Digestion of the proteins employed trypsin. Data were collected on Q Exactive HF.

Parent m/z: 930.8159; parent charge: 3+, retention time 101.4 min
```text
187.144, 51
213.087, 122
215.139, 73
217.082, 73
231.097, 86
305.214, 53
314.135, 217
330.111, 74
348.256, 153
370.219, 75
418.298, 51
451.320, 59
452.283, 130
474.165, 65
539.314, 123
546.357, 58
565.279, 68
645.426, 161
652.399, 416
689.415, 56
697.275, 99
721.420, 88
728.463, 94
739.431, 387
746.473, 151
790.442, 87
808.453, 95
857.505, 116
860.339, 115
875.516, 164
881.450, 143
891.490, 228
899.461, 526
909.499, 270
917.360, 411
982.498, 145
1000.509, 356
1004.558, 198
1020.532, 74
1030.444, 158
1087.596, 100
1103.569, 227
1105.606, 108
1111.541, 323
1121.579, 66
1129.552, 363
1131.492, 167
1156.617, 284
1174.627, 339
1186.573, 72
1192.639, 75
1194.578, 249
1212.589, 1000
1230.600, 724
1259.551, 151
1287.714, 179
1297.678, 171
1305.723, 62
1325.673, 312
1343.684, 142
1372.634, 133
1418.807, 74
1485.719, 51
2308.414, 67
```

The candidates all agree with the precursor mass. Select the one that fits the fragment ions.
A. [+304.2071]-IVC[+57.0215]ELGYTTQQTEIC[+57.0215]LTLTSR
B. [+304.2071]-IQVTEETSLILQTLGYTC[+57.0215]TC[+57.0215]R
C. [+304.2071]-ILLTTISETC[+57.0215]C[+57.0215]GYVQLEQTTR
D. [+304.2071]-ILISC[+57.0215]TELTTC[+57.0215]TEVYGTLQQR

[+304.2071]-IQVTEETSLILQTLGYTC[+57.0215]TC[+57.0215]R, labeled B.

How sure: 99%
Peak annotations:
- cleaved tag, 305.214
- b1, 418.298
- b2, 546.357
- b3, 645.426
- y5, 697.275
- b4-H2O, 728.463
- b4, 746.473
- b5-H2O, 857.505
- y6, 860.339
- b5, 875.516
- y7, 917.360
- b6, 1004.558
- y8, 1030.444
- b7-H2O, 1087.596
- b7, 1105.606
- y9, 1131.492
- b8-H2O, 1174.627
- b8, 1192.639
- y10, 1259.551
- b9-H2O, 1287.714
- b9, 1305.723
- y11, 1372.634
- b10, 1418.807
- y12, 1485.719